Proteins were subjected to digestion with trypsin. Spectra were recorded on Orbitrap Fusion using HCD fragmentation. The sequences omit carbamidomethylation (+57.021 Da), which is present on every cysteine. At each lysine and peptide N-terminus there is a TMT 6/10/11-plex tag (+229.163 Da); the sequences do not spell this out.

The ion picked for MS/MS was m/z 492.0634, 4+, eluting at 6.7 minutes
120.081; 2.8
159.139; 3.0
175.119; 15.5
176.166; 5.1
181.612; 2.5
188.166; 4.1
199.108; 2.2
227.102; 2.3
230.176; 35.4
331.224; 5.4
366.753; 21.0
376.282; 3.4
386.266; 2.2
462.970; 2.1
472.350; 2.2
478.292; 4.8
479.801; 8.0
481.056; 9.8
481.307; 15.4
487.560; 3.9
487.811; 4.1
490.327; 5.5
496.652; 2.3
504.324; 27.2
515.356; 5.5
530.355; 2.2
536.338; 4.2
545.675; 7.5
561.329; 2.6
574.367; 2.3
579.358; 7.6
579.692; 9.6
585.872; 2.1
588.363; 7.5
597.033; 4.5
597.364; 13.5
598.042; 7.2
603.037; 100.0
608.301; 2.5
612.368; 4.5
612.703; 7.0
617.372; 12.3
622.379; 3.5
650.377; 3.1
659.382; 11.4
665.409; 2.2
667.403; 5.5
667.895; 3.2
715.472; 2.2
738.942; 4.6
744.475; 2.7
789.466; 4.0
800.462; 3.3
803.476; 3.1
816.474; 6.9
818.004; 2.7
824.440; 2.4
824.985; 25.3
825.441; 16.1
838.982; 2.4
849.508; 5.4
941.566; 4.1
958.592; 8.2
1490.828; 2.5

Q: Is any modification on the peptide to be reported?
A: No modifications to list.

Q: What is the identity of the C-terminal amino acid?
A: Arginine (R)

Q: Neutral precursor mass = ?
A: Neutral mass = 4 × (m/z − 1.00728) = 1964.224 Da.

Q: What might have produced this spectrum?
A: {"TFTAKPETVKR": "firm"}

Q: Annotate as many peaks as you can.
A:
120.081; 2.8 imm F
159.139; 3.0 ?
175.119; 15.5 y1
176.166; 5.1 ?
181.612; 2.5 ?
188.166; 4.1 ?
199.108; 2.2 ?
227.102; 2.3 ?
230.176; 35.4 ?
331.224; 5.4 b1
366.753; 21.0 y4++
376.282; 3.4 ?
386.266; 2.2 ?
462.970; 2.1 y8+++
472.350; 2.2 ?
478.292; 4.8 b2
479.801; 8.0 y6++
481.056; 9.8 ?
481.307; 15.4 ?
487.560; 3.9 parent-H2O++++
487.811; 4.1 parent-NH3++++
490.327; 5.5 ?
496.652; 2.3 y9+++
504.324; 27.2 b5++
515.356; 5.5 y2-NH3
530.355; 2.2 internal TAK
536.338; 4.2 ?
545.675; 7.5 y10+++
561.329; 2.6 b3-H2O
574.367; 2.3 ?
579.358; 7.6 ?
579.692; 9.6 ?
585.872; 2.1 ?
588.363; 7.5 ?
597.033; 4.5 ?
597.364; 13.5 ?
598.042; 7.2 ?
603.037; 100.0 ?
608.301; 2.5 ?
612.368; 4.5 ?
612.703; 7.0 ?
617.372; 12.3 b7++
622.379; 3.5 a4
650.377; 3.1 b4
659.382; 11.4 b8-NH3++
665.409; 2.2 ?
667.403; 5.5 ?
667.895; 3.2 b8++
715.472; 2.2 y4-NH3
738.942; 4.6 ?
744.475; 2.7 y9++
789.466; 4.0 ?
800.462; 3.3 ?
803.476; 3.1 ?
816.474; 6.9 ?
818.004; 2.7 y10++
824.440; 2.4 ?
824.985; 25.3 ?
825.441; 16.1 ?
838.982; 2.4 ?
849.508; 5.4 ?
941.566; 4.1 y6-NH3
958.592; 8.2 y6
1490.828; 2.5 ?

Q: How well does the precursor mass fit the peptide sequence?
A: The calculated m/z equals 492.0580; accordingly, the error equals +11.1 ppm.